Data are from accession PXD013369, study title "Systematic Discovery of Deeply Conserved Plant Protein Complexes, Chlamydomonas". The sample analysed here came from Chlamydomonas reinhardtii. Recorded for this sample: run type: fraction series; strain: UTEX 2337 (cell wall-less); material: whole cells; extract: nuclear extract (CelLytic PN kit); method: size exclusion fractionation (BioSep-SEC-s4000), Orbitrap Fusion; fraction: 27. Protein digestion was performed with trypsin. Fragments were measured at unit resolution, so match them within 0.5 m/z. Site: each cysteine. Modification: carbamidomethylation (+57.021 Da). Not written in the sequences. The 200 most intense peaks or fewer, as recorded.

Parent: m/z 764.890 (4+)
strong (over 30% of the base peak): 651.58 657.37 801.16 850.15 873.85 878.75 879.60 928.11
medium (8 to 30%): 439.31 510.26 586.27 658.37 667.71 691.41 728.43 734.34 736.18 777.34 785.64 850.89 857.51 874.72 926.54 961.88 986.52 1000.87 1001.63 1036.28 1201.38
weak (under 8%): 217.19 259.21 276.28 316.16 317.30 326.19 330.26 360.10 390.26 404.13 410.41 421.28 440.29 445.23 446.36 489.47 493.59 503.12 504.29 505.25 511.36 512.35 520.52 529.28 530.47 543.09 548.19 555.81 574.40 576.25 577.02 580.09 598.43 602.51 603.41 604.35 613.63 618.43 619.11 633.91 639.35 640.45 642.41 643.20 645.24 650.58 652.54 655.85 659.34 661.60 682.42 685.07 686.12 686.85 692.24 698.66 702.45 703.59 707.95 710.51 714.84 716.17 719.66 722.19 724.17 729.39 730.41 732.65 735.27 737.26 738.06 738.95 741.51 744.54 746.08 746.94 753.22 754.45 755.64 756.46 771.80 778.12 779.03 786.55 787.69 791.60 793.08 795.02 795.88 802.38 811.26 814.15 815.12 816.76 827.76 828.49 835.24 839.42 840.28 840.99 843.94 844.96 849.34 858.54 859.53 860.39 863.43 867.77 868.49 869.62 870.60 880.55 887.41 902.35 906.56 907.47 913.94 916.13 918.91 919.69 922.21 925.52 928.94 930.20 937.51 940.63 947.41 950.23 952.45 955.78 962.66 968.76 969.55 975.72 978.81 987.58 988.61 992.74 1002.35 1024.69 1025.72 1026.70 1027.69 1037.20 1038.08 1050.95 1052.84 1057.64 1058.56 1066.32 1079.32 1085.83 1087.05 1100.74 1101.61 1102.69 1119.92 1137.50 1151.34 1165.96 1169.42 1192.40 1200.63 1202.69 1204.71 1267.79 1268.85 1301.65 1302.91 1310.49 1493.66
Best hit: TPARPQPAGNGRPAVVGEPFAEEAFAYTR
Est. probability: 99%
Mods: none
Formula: C136H206N40O41
Theoretical neutral mass: 3055.5264 Da
Explained intensity: 55%
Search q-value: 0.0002
From protein: Uncharacterized protein (CHLRE_11g477850v5, A0A2K3D8G2)
Organism: Chlamydomonas reinhardtii
Neutral mass: 3055.531 Da
Residues whose order the peaks leave open: T1-P5, Q6-V15, P19-F20
Peak annotations: y2 = 276.28, y3 = 439.31, y3 isotope = 440.29, y4 = 510.26, y4 isotope = 511.36, b18+++ = 586.27, y5-H2O = 639.35, y5 = 657.37, y5 isotope = 658.37, b20+++ = 667.71, b21+++ = 691.41, y6 = 728.43, y6 isotope = 729.39, b22+++ = 734.34, b15++ = 736.18, b16++ = 785.64, b24+++ = 801.16, b17++ = 814.15, y7-H2O = 839.42, y7-H2O isotope = 840.28, b25+++ = 850.15, y7 = 857.51, b26+++ = 873.85, b18++ = 878.75, b28+++ = 961.88, y8 = 986.52, y8 isotope = 987.58, b20++ = 1000.87, b21++ = 1036.28, y9 = 1057.64, y9 isotope = 1058.56, b22++ = 1100.74, b24++ = 1200.63, y24++ = 1267.79